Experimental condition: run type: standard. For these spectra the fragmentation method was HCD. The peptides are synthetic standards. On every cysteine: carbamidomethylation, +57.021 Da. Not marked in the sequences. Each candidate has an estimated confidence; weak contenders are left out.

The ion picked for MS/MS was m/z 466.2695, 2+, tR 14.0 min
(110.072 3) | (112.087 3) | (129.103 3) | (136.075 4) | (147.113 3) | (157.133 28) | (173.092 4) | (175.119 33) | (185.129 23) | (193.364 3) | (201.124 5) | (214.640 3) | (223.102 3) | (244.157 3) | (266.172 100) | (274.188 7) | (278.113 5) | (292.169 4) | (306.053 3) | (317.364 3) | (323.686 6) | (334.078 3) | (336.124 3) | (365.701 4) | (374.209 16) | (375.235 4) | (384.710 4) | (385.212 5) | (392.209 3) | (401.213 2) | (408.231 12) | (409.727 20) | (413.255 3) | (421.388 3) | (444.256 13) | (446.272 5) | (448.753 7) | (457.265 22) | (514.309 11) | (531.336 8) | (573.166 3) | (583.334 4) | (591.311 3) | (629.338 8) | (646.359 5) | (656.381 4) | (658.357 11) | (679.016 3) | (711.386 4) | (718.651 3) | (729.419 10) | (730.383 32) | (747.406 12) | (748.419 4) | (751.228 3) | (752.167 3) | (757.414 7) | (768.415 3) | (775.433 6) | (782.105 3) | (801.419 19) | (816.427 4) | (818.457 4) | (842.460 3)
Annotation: 266.17 -> y4^2; 175.12 -> y1; 730.38 -> y6-NH3; 157.13 -> a2; 185.13 -> b2; 457.27 -> p-H2O^2; 409.73 -> y7^2; 801.42 -> y7-NH3; 374.21 -> y6^2; 747.41 -> y6; 514.31 -> y4-NH3; 658.36 -> b6; 531.34 -> y4; 629.34 -> y5-NH3; 757.41 -> b7; 274.19 -> y2; 323.69 -> y5^2; 646.36 -> y5; 173.09 -> int(AT); 818.46 -> y7; 365.70 -> y6-NH3^2; 112.09 -> imm. R-NH3; 413.26 -> y3-NH3; 401.21 -> y7-NH3^2
Interpretation: LATDTRVR
Assignment confidence: almost certain, 99%
Also possible: none found
Mods: none
Mass error: -0.2 ppm
Observed mass: 930.524 Da
Residues the ladder does not order: T5-R6